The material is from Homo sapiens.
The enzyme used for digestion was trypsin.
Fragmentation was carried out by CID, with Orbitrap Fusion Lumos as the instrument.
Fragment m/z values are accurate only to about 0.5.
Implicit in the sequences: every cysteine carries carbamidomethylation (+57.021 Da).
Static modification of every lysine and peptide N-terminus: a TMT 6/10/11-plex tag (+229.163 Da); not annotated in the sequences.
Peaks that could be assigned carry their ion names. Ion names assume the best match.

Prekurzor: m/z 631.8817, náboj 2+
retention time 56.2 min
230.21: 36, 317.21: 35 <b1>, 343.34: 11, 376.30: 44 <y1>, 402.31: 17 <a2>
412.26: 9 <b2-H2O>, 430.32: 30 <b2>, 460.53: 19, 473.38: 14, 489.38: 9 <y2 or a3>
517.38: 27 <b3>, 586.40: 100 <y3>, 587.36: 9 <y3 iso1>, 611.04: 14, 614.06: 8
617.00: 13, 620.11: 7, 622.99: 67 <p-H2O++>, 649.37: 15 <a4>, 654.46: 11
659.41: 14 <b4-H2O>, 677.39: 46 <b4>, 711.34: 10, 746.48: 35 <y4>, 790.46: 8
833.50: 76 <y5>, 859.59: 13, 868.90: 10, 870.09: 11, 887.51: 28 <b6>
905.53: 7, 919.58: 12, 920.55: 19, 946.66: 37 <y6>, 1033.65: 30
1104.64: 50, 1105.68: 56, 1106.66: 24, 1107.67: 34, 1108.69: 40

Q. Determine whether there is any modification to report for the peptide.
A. Nope.

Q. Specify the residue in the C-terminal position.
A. It is lysine (K).

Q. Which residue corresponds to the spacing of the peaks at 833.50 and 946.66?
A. Subtraction gives 113.16, which matches the residue mass of leucine or isoleucine (L/I) (113.08).

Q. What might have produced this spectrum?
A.
* SISCPLK | very high, 99%

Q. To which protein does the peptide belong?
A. G patch domain-containing protein 2 (GPATCH2, Q9NW75), residues 56 to 62.

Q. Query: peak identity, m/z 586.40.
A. The peak at m/z 586.40 is the ion y3, which here means the last 3 residues (PLK), charge 1+.